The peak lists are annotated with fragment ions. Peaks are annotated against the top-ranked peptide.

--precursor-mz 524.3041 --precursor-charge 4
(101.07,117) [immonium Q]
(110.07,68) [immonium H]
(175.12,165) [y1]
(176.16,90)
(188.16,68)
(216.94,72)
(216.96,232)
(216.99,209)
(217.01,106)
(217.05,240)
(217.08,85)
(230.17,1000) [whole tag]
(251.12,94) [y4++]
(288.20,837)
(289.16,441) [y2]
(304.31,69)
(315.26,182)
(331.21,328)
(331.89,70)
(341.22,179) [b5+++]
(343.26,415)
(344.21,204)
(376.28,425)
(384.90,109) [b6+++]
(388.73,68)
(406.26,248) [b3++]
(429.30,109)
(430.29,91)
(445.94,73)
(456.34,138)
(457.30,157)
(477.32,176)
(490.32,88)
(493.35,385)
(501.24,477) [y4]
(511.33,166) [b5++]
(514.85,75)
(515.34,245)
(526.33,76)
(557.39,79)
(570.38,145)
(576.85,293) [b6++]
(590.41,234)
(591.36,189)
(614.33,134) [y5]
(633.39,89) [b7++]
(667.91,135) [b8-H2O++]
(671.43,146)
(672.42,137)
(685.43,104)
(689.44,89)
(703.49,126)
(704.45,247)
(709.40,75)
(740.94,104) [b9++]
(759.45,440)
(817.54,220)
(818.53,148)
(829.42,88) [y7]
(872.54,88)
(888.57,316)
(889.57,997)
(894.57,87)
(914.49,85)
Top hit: [TMT6plex]-SHK[TMT6plex]PLMLSQLPDNR
Match confidence: almost certain, 99%
Lower-ranked matches: none close
Mods: a TMT 6/10/11-plex tag on the N-terminus and a TMT 6/10/11-plex tag on K3 | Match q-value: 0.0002 | Measured neutral mass: 2093.187 Da | Order not shown by the fragments: S1-K3, P4-L5, S8-Q9, P11-D12

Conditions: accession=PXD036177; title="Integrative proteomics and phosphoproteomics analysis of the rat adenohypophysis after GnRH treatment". Origin (species): Rattus norvegicus. Conditions of this sample: material: adenohypophysis; multiplexed conditions: negative control and GnRH (gonadorelin) treated. Protein digestion was performed with trypsin. Spectra from Q Exactive HF, fragmentation method HCD.